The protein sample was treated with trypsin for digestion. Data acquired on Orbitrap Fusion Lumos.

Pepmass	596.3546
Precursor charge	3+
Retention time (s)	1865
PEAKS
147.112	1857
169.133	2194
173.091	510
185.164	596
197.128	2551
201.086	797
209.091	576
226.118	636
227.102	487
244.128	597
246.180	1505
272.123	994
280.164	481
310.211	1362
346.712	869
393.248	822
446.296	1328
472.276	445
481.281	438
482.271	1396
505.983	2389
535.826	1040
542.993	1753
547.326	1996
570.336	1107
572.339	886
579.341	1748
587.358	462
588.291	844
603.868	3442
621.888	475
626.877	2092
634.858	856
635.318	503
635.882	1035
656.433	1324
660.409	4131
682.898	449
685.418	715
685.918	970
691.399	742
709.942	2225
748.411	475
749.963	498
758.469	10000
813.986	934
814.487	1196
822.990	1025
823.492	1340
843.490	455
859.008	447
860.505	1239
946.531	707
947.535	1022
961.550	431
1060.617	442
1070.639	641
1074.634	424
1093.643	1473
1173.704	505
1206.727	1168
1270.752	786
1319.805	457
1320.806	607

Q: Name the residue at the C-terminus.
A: Lysine, K.

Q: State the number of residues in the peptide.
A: 17 amino acid residues.

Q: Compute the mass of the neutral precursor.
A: Neutral mass = 3 × (m/z − 1.00728) = 1786.042 Da.

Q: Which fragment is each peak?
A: 147.112: y1 +K | 246.180: y2 +V | 446.296: y4 +SI | 656.433: y6 +PI | 1093.643: y10 | 547.326: y10²⁺ | 1206.727: y11 +I | 603.868: y11²⁺ | 1319.805: y12 +I | 660.409: y12²⁺ | 709.942: y13²⁺ +V | 758.469: y14²⁺ +P | 505.983: y14³⁺ | 822.990: y15²⁺ +E | 272.123: b3 +AAE | 749.963: y14-NH3²⁺ | 813.986: y15-H2O²⁺ | 244.128: a3 | 169.133: int. PV-CO | 173.091: int. AE-CO | 197.128: int. PV | 201.086: int. AE | 209.091: int. EP-H2O | 227.102: int. EP | 310.211: int. PVI | 814.487: y15-H2O²⁺ iso1 | 823.492: y15²⁺ iso1 | 1320.806: y12 iso1

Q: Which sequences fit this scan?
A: AAEPVIIGSRHPISIVK
Posterior probability: 99%
Other contenders: n/a